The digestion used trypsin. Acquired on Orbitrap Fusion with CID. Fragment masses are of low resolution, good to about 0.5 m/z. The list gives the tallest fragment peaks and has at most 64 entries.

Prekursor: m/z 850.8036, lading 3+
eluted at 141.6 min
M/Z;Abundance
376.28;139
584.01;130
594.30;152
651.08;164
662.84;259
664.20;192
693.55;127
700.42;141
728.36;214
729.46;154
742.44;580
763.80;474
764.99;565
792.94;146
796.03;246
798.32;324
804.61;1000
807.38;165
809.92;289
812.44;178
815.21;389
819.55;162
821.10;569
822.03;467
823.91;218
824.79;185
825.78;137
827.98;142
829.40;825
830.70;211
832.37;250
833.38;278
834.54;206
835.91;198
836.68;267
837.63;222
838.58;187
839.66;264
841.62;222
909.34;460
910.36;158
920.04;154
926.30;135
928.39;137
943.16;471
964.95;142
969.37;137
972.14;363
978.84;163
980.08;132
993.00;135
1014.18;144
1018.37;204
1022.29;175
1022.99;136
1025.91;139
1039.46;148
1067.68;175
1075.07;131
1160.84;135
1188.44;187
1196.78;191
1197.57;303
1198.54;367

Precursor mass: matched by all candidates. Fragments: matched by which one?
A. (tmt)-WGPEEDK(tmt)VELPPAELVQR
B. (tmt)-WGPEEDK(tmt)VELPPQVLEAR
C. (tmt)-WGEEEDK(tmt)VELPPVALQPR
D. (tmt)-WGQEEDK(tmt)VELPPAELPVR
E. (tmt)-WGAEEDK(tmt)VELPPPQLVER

The peptide is (tmt)-WGPEEDK(tmt)VELPPAELVQR (A). b and y ion matches: 16 for A, 14 for B, 6 for C, 5 for D and 6 for E.

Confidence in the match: 99%
Matched peaks: 651.08 (b7^2) | 700.42 (b8^2) | 764.99 (b9^2) | 804.61 (y12^2) | 812.44 (y7) | 909.34 (y8) | 910.36 (y8+i) | 1039.46 (y16^2) | 1075.07 (b15^2)